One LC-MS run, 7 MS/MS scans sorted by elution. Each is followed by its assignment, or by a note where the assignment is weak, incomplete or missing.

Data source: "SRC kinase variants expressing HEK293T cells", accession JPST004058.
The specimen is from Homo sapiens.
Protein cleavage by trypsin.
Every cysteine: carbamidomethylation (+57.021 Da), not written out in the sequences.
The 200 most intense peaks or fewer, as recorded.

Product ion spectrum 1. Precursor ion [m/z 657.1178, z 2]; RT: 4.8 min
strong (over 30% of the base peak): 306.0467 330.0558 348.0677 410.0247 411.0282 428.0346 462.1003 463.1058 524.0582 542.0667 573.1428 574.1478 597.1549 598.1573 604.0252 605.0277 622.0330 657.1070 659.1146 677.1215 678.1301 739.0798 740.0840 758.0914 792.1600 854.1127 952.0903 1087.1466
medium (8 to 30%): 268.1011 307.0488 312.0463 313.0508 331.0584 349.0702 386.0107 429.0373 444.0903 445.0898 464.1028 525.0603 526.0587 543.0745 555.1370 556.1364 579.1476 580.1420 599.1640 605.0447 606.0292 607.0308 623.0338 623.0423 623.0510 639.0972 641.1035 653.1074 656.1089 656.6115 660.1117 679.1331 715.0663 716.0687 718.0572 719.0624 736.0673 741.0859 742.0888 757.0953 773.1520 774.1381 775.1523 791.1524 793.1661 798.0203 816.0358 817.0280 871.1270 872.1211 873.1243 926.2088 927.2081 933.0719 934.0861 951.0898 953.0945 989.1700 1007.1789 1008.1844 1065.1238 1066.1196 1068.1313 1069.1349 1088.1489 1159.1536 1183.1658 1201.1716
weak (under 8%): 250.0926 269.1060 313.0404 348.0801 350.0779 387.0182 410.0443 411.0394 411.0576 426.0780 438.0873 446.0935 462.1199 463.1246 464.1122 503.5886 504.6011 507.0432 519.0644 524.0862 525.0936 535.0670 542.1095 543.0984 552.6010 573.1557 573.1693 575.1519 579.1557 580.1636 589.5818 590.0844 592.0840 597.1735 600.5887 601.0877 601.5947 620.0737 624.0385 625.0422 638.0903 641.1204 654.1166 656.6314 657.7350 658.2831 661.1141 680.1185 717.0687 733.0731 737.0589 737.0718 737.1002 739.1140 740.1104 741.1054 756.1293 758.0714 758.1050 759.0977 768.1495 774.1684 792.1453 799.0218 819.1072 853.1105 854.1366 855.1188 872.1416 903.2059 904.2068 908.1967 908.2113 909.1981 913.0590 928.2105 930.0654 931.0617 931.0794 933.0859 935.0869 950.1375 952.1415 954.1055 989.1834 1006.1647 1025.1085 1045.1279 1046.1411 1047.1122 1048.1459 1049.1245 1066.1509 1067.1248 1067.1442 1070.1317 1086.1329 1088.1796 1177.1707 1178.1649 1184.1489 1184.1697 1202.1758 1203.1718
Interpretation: no peptide assigned

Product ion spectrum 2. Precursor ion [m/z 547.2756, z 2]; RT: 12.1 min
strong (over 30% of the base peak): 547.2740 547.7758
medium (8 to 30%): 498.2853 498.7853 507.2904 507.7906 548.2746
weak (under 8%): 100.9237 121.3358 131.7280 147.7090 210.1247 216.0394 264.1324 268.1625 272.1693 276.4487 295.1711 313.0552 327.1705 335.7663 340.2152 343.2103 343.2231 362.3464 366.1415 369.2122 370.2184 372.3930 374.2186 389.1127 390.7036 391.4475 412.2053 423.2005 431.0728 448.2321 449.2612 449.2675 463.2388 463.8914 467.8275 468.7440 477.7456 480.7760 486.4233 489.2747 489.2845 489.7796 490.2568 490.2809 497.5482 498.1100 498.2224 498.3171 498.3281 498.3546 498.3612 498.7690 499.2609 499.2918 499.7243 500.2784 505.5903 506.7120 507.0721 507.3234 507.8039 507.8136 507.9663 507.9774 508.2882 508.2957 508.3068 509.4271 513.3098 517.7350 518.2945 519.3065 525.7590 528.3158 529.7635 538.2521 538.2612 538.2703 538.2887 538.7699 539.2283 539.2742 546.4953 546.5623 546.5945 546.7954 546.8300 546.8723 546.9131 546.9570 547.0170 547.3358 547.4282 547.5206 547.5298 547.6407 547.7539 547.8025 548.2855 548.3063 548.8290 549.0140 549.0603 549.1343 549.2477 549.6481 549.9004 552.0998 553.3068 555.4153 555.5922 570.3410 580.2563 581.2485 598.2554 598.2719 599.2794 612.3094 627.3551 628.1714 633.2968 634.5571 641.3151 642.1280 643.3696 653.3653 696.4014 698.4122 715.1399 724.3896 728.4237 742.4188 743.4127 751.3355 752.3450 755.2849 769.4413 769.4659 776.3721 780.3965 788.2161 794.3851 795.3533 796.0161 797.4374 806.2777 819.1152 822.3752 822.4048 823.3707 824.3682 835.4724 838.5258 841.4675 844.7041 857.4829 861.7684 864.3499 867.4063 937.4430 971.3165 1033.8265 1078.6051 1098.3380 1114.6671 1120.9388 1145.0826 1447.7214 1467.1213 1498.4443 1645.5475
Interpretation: not identified

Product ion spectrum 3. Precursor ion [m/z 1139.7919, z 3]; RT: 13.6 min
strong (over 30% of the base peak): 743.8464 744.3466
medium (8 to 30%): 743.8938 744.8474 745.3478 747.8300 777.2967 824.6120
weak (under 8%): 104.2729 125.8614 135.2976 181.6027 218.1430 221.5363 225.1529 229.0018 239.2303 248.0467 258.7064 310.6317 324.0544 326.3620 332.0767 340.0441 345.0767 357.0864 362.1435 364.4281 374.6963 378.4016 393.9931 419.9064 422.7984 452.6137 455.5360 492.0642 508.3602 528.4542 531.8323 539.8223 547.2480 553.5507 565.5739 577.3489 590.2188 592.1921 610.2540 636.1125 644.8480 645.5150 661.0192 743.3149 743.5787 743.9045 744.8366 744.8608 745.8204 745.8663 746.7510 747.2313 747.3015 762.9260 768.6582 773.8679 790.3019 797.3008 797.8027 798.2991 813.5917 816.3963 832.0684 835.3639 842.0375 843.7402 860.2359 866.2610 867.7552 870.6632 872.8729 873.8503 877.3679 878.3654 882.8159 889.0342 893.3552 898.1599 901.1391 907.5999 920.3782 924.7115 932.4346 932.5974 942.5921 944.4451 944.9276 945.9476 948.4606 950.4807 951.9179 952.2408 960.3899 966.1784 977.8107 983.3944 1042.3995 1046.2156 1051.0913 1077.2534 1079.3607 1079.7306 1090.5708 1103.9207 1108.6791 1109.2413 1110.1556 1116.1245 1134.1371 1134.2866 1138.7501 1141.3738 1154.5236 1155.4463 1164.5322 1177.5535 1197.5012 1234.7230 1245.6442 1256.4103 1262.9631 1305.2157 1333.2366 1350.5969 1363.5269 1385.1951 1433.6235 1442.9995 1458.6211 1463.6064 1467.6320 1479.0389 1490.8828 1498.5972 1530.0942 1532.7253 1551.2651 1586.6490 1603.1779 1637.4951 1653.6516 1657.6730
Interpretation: no reliable match

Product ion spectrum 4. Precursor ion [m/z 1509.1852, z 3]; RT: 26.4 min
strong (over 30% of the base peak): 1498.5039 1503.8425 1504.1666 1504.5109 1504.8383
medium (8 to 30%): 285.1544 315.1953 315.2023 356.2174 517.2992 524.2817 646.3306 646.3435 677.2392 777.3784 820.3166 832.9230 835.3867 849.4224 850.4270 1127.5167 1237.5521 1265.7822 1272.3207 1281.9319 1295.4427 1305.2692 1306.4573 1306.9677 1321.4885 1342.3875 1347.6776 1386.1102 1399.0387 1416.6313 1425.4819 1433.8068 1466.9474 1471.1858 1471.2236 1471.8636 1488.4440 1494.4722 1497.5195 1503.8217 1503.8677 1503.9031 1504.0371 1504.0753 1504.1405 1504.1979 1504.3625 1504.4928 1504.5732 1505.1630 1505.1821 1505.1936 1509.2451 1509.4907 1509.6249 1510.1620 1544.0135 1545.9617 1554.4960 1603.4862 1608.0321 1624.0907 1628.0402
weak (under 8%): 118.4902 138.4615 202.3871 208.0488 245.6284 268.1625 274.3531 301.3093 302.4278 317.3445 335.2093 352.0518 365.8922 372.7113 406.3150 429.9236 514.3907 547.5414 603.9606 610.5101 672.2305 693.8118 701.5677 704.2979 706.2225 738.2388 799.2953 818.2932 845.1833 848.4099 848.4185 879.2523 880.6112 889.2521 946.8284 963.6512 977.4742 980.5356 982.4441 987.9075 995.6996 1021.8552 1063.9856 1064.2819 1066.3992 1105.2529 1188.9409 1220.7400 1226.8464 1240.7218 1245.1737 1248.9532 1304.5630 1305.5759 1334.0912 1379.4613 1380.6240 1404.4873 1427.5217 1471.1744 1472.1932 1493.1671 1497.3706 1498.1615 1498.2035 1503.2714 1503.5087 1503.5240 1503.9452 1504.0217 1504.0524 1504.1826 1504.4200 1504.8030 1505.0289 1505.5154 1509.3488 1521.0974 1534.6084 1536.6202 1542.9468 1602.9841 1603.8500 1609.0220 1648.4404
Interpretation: none found

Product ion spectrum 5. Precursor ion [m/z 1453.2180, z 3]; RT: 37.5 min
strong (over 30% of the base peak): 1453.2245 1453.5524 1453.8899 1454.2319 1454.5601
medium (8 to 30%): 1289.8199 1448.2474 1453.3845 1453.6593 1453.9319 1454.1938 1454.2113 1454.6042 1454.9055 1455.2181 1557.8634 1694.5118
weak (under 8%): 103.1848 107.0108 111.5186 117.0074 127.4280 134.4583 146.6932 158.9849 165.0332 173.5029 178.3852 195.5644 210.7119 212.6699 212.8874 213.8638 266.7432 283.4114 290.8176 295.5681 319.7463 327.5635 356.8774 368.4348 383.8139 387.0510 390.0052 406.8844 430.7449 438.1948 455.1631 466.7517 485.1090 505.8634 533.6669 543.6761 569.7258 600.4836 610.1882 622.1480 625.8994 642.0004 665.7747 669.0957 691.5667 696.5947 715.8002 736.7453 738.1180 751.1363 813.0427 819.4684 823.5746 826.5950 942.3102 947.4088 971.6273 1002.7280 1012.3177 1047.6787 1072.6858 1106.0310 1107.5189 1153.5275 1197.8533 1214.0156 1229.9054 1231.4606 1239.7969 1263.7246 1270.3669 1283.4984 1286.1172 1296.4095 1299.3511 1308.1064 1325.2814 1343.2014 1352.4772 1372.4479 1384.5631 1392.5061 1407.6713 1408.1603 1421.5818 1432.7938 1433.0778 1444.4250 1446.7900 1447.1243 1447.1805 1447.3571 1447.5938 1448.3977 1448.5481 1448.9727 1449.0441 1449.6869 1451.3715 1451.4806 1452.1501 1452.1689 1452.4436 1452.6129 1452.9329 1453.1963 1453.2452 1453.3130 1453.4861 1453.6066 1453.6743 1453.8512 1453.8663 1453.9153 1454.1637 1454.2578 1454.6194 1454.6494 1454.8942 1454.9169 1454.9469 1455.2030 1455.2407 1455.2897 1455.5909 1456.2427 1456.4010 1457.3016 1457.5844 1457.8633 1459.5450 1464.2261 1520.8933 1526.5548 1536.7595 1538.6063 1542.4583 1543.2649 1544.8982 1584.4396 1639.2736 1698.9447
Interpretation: none found

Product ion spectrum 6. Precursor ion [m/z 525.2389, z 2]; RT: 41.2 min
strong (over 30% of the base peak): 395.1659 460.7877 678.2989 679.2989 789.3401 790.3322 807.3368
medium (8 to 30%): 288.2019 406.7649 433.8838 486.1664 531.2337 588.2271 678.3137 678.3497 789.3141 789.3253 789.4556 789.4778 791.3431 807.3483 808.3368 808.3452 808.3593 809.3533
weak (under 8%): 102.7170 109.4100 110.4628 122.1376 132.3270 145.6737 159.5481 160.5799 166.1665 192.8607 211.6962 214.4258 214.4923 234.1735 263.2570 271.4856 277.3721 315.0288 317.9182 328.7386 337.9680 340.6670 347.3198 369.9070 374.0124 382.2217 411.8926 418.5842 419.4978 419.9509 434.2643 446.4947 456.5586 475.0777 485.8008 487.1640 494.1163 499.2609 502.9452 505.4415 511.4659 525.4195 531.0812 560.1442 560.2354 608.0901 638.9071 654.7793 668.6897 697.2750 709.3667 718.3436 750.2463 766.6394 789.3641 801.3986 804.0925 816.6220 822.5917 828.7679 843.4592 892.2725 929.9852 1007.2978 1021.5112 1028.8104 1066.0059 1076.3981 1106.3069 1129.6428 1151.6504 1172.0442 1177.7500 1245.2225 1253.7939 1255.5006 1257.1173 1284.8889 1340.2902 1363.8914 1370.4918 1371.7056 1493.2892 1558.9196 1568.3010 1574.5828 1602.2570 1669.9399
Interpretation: ELEFY(+79.97)LR - 40%
Interpreted peaks: y2+ = 288.20, y5-H2O++ = 395.17, y3+ = 531.23, y4+ = 678.30, y4+ isotope = 679.30, y5-H2O+ = 789.34, y5-NH3+ = 790.33, y5+ = 807.35, y5+ isotope = 808.35

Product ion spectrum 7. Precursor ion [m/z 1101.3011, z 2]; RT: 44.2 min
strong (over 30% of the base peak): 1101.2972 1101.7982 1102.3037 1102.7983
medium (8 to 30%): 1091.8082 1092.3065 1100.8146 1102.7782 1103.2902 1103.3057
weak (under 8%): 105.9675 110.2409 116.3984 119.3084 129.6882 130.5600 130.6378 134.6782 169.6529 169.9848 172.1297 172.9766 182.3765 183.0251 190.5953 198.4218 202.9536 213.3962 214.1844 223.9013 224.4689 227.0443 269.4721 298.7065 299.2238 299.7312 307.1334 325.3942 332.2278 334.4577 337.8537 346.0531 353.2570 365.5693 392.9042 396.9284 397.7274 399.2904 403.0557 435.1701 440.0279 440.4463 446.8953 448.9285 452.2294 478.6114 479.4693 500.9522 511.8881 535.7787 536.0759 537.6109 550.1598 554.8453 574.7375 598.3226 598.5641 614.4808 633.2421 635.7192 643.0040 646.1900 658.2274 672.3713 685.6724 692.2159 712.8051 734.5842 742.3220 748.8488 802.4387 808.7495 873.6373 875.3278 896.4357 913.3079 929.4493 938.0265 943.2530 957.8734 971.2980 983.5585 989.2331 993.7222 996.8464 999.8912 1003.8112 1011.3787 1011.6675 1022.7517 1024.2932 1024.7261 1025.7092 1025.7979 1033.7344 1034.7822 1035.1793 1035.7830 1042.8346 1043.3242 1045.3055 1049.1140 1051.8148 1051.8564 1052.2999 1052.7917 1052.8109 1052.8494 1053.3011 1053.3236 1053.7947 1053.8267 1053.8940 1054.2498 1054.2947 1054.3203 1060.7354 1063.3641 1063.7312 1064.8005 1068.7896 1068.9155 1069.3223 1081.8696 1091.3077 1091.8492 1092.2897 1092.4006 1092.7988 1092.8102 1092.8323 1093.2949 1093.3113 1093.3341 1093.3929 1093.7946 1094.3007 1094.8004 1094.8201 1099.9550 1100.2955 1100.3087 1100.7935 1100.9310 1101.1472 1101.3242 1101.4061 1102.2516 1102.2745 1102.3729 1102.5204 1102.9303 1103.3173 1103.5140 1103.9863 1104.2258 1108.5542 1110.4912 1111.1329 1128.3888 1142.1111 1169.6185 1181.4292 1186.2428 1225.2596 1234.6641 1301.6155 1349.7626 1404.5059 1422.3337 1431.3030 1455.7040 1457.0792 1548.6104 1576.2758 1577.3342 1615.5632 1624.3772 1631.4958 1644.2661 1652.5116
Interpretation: unknown